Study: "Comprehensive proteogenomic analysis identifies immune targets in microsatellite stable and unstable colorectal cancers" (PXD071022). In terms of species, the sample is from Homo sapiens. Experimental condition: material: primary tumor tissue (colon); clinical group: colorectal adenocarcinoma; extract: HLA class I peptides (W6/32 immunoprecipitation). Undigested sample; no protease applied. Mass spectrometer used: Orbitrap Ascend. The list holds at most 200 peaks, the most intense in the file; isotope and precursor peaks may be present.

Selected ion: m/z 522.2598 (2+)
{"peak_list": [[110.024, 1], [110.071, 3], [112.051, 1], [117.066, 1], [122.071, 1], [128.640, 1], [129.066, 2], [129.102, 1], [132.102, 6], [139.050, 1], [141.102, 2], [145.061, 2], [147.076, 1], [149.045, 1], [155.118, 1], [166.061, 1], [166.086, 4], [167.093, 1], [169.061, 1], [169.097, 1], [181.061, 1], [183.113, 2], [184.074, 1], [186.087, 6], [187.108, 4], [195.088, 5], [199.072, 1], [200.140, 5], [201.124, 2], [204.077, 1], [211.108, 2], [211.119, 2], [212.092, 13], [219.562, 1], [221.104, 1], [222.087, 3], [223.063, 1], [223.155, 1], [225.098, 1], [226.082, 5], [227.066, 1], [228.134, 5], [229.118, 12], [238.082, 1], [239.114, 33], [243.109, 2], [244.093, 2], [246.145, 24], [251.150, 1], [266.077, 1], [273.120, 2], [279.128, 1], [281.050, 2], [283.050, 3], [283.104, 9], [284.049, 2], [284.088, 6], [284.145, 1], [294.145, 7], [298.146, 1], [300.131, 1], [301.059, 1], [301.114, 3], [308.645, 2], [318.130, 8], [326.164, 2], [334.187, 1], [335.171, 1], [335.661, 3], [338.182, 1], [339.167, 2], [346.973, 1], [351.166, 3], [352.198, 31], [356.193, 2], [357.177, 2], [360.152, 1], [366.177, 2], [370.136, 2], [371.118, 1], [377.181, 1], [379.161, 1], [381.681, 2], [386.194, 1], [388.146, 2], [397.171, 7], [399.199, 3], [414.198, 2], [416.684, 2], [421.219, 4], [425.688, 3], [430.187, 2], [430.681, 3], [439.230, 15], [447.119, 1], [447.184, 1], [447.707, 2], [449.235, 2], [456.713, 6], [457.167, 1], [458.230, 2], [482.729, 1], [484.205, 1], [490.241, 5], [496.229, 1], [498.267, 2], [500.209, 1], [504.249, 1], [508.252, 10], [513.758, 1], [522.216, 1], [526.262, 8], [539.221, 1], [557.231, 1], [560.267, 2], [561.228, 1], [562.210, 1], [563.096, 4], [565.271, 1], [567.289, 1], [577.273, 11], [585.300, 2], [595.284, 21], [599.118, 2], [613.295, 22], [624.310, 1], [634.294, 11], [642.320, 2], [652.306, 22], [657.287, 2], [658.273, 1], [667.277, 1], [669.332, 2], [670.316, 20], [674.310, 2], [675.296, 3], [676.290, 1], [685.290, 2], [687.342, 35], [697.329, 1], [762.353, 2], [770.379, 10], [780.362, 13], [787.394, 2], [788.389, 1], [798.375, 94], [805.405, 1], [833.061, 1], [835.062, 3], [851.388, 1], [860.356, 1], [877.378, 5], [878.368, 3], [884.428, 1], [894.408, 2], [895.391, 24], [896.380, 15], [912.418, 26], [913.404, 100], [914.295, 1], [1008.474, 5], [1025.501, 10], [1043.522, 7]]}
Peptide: THISSSGQNL 0.99
PTMs: none
Formula: C42H70N14O17
Calculated monoisotopic mass: 1042.5043 Da
Precursor mass error: +0.7 ppm
Matched intensity: 54%
Cleavages seen: 8 of 9
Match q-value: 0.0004
Measured neutral mass: 1042.505 Da
Peak labels: 798.38 is b8+, 239.11 is b2+, 352.20 is b3+, 912.42 is b9+, 246.15 is y2+, 895.39 is b9-NH3+, 613.30 is b6+, 652.31 is b7-H2O+, 595.28 is b6-H2O+, 670.32 is b7+, 439.23 is b4+, 780.36 is b8-H2O+, 229.12 is y2-NH3+, 508.25 is b5-H2O+, 770.38 is a8+, 526.26 is b5+, 132.10 is y1+, 456.71 is b9++, 186.09 is int. GQ, 228.13 is y2-H2O+, 421.22 is b4-H2O+, 675.30 is y7-NH3+, 335.66 is b7++, 110.07 is immonium H, 357.18 is y3-NH3+, 201.12 is int. IS, 447.71 is b9-H2O++, 183.11 is int. IS-H2O, 243.11 is int. QN, 674.31 is y7-H2O+, 414.20 is y4-NH3+, 642.32 is a7+, 787.39 is y8-H2O+, 894.41 is b9-H2O+, 273.12 is int. SGQ, 145.06 is int. SG, 585.30 is a6+, 211.12 is a2+, 356.19 is y3-H2O+, 498.27 is a5+, 884.43 is a9+, 298.15 is b6-H2O++, 251.15 is int. HI, 334.19 is b3-H2O+, 805.41 is y8+, 221.10 is b2-H2O+, 300.13 is int. GQN, 338.18 is int. HIS, 223.16 is int. HI-CO, 360.15 is int. SSGQ, 117.07 is int. SG-CO